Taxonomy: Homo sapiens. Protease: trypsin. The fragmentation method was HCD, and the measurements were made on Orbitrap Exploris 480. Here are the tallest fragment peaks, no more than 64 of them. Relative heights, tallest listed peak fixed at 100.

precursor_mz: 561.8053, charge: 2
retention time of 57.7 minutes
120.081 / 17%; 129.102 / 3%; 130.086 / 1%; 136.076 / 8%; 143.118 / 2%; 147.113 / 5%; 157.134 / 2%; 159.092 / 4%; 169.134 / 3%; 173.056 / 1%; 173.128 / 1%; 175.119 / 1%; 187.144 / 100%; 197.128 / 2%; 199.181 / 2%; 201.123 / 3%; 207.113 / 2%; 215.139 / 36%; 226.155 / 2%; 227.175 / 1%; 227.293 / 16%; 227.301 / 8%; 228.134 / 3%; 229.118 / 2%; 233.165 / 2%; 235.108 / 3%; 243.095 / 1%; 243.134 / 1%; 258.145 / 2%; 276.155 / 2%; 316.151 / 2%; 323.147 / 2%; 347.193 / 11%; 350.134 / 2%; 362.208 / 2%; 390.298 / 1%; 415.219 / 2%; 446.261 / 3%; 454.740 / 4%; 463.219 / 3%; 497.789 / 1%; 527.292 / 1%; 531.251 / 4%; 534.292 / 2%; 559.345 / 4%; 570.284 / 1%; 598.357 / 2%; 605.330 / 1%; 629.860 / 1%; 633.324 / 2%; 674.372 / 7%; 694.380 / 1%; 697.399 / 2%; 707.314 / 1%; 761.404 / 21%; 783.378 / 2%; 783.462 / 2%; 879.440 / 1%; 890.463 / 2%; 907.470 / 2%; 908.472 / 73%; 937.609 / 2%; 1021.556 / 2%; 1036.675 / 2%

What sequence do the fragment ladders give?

Precursor at m/z 561.8053 and 2+, hence neutral mass 1121.596 Da.

y series (read from the C-terminus; start 19.018, water plus a proton):
y1 147.113: +128.095 = K
y2 276.155: +129.042 = E
y3 347.193: +71.038 = A
y4 446.261: +99.068 = V
y5 559.345: +113.084 = L/I
y6 674.372: +115.027 = D
y7 761.404: +87.032 = S
y8 908.472: +147.068 = F
y9 1021.556: +113.084 = L/I
Whole peptide (MH+) minus the last y ion: 101.05 = T

With a proton (1.007) as the starting point, the b ladder from the N-terminus reads:
b2 215.139: +214.132 = a gap, perhaps L/I + T
b3 362.208: +147.069 = F

Spectrum assigned to TLFSDLVAEK (calc. 1121.597 Da). The masses do not tell L from I, so that choice is not read from the ladders.

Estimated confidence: very strong
Explained peaks:
120.081	imm F
129.102	y1-H2O
130.086	y1-NH3
147.113	y1
187.144	a2
197.128	b2-H2O
201.123	DL-CO internal
207.113	FS-CO internal
215.139	b2
229.118	DL internal
235.108	FS internal
258.145	y2-H2O
276.155	y2
316.151	SDL internal
347.193	y3
350.134	FSD internal
362.208	b3
415.219	SDLV internal
446.261	y4
454.740	y8++
463.219	LFSD internal
559.345	y5
674.372	y6
761.404	y7
890.463	y8-H2O
908.472	y8
1021.556	y9